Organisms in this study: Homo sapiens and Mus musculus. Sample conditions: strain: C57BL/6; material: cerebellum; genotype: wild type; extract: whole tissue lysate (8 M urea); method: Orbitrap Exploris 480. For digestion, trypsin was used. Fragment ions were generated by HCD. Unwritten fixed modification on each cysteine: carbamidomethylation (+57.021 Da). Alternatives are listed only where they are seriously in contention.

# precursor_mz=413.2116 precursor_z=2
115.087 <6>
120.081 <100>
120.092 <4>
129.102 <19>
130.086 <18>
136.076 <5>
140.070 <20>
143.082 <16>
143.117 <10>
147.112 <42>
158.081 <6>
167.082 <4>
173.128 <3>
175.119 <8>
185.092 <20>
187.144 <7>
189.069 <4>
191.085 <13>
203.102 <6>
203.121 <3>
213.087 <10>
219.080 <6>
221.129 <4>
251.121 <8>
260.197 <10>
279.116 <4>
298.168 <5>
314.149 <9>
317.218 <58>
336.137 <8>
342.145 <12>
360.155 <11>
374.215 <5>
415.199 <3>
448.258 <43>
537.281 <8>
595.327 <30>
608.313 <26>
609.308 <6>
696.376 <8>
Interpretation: ETFMGLK
Match confidence: very high
Mods: none
Elemental formula: C37H60N8O11S
Calculated mass: 824.4102 Da
Error: -1.9 ppm
Matched intensity: 65%
Bonds covered: 6 of 6
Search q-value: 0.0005
Protein: Caspase-3 (Casp3, P70677)
Organism: Mus musculus
Neutral mass: 824.409 Da
Ion assignments:
mz,ion
147.112,y1 +K
260.197,y2 +L
317.218,y3 +G
448.258,y4 +M
595.327,y5 +F
298.168,y5++
696.376,y6 +T
129.102,y1-H2O
130.086,y1-NH3
213.087,b2-H2O
360.155,b3-H2O
203.102,a2
189.069,int(MG)
251.121,int(FM-CO)
279.116,int(FM)
336.137,int(FMG)
120.081,imm. F